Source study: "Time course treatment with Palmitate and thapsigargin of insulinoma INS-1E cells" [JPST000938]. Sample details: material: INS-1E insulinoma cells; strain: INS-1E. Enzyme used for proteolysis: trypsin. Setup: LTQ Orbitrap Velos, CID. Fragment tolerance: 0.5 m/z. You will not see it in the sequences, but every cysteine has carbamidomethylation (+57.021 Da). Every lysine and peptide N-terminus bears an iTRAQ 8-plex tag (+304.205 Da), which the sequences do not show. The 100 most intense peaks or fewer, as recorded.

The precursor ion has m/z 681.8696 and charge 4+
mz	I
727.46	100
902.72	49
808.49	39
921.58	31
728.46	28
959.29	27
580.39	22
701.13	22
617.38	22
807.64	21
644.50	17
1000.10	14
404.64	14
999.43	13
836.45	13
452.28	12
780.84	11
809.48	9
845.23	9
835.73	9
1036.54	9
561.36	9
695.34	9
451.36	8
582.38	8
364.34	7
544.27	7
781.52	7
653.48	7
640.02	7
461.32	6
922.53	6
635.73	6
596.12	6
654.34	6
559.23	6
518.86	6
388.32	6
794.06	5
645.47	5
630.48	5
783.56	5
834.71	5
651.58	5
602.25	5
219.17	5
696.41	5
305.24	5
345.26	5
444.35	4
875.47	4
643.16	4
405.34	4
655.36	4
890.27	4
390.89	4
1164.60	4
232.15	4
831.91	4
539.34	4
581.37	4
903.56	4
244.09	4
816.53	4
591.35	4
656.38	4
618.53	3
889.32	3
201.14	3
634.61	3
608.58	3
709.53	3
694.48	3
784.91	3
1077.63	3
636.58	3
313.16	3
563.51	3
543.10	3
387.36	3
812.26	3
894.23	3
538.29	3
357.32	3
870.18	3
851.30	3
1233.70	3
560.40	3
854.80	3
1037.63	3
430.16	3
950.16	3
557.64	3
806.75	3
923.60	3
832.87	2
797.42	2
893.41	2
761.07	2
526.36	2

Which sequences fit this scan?
M(+15.99)ENIIDQCLQKPADVIGR - 0.99

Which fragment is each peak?
727.46: y7, 902.72: y13(2+), 808.49: b4, 921.58: b5, 728.46: y7 iso1, 959.29: y14(2+), 580.39: y8(2+), 701.13: y10(2+), 644.50: y9(2+), 999.43: b11(2+), 452.28: b1, 780.84: y11(2+), 809.48: b4 iso1, 845.23: y12(2+), 1036.54: b6, 695.34: b3, 922.53: b5 iso1, 630.48: y6, 696.41: b3 iso1, 345.26: y3, 444.35: y4, 1164.60: b7, 232.15: y2, 1037.63: b6 iso1

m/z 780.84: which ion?
Ion y11(2+) is the peak at m/z 780.84: the last 11 residues (CLQKPADVIGR), charge 2+.

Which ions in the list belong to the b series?
b1, b3, b4, b5, b6, b7 and b11.